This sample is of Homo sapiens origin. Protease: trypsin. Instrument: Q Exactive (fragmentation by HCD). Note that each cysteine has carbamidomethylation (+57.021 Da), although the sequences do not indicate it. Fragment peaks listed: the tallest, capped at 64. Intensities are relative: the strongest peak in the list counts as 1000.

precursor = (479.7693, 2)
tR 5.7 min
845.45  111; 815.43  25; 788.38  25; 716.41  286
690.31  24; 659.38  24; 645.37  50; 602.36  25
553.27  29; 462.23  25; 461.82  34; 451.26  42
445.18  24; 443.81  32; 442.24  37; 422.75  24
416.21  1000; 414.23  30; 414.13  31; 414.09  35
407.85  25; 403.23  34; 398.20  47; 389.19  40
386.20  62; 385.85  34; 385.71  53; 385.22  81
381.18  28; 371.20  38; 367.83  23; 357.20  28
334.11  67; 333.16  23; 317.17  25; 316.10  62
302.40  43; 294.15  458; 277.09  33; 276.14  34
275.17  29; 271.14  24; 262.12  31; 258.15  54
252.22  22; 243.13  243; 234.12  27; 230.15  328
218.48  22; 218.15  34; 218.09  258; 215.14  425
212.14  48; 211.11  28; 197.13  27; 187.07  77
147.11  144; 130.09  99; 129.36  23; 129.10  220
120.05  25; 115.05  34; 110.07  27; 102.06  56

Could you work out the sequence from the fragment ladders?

The precursor at m/z 479.7693 with charge 2+ has a neutral mass of 957.524 Da.

y-ion ladder, read starting at the C-terminus, from H2O plus a proton (19.018):
y1 147.11: +128.09 = K
y2 275.17: +128.06 = Q
y3 403.23: +128.06 = Q
y 645.37: +242.14 = a gap that may be E + L/I, or K + N (this step gives no order)
y 716.41: +71.04 = A
y 845.45: +129.04 = E
Final y -> MH+: 113.08 = L/I

These singly charged ions give only part of the sequence: LEA<242.14>QQK. Mass does not tell L from I, so L stands for either.

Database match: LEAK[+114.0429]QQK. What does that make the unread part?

242.14: K[+114.0429], 242.138 by calculation
The whole peptide comes to 957.524 Da, against 957.524 measured.

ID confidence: 99%
Identified fragments:
- 147.11: y1
- 275.17: y2
- 403.23: y3
- 645.37: y4
- 716.41: y5
- 845.45: y6
- 243.13: b2
- 129.10: y1-H2O
- 130.09: y1-NH3
- 258.15: y2-NH3
- 385.22: y3-H2O
- 386.20: y3-NH3
- 414.23: y6-H2O(2+)
- 398.20: b6-NH3(2+)
- 215.14: a2
- 442.24: AK[+114.0429]Q internal
- 102.06: E immonium